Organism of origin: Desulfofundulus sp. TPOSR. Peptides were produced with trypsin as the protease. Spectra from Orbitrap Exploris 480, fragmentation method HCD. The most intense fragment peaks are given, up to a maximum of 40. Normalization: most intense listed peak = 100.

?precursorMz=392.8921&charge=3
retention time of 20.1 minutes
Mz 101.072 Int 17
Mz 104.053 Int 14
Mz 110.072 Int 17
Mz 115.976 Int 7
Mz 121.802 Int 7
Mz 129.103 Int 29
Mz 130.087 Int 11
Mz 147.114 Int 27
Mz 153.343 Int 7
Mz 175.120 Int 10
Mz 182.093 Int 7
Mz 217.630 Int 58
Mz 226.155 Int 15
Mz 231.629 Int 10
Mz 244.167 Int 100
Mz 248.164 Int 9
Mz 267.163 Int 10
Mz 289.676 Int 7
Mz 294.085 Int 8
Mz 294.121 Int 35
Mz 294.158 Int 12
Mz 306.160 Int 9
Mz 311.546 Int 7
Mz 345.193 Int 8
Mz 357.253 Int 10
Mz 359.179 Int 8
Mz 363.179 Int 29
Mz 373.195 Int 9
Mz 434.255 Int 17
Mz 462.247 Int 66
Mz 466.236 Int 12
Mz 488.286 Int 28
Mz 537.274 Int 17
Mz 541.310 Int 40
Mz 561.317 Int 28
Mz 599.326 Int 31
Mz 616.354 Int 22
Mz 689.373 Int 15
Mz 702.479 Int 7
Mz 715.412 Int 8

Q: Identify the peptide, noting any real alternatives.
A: PAHGVVQMLPK (99%)

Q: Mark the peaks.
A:
- 101.072: immonium Q
- 104.053: immonium M
- 110.072: immonium H
- 129.103: y1-H2O+
- 130.087: y1-NH3+
- 147.114: y1+
- 182.093: b4++
- 226.155: y2-H2O+
- 231.629: b5++
- 244.167: y2+
- 294.158: int(HGV)
- 306.160: b3+
- 345.193: b7++
- 357.253: y3+
- 359.179: int(VQM)
- 363.179: b4+
- 373.195: int(QML)
- 434.255: a5+
- 462.247: b5+
- 488.286: y4+
- 561.317: b6+
- 599.326: y5-NH3+
- 616.354: y5+
- 689.373: b7+
- 715.412: y6+

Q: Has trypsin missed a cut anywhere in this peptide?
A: Missed sites: 0.